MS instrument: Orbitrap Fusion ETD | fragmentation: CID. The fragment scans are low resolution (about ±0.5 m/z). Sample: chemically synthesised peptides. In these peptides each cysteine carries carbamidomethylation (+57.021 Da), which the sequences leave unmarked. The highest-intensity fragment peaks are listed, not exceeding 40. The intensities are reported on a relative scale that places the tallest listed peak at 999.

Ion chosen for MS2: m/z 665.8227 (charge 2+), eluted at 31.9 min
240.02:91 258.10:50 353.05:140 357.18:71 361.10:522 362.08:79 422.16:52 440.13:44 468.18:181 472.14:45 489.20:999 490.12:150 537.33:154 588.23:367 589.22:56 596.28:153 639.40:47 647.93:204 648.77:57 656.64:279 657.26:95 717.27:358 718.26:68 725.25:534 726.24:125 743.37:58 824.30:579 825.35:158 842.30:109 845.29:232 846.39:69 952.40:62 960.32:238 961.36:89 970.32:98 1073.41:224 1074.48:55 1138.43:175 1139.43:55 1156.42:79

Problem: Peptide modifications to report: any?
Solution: No, none.

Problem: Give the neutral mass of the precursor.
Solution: The neutral mass is 1329.631 Da, from (m/z − 1.00728) × 2.

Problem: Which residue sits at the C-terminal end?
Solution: That is arginine (R).

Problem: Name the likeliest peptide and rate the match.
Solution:
#1 EQLDQEVQWR (confident, 99%)

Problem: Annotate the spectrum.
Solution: y2 at 361.10 | y3 at 489.20 | y4 at 588.23 | y5 at 717.27 | y6 at 845.29 | y7 at 960.32 | y8 at 1073.41 | y8 2+ at 537.33 | b2 at 258.10 | b6 at 743.37 | b7 at 842.30 | b8 at 970.32 | b9 at 1156.42 | y3-NH3 at 472.14 | b2-H2O at 240.02 | b3-H2O at 353.05 | b4-H2O at 468.18 | b5-H2O at 596.28 | b6-H2O at 725.25 | b7-H2O at 824.30 | b8-H2O at 952.40 | b9-H2O at 1138.43 | precursor-H2O 2+ at 656.64 | y2 isotope at 362.08 | y3 isotope at 490.12 | y4 isotope at 589.22 | y5 isotope at 718.26 | b7-H2O isotope at 825.35 | y6 isotope at 846.39 | y7 isotope at 961.36 | y8 isotope at 1074.48

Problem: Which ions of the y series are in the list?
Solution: y2, y3, y4, y5, y6, y7 and y8.

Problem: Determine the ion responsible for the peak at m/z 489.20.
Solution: Ion y3 is the peak at m/z 489.20: the last 3 residues (QWR), charge 1+.

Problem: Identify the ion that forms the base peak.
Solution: Ion: y3. m/z: 489.20. Corresponds to the last 3 residues (QWR), charge 1+.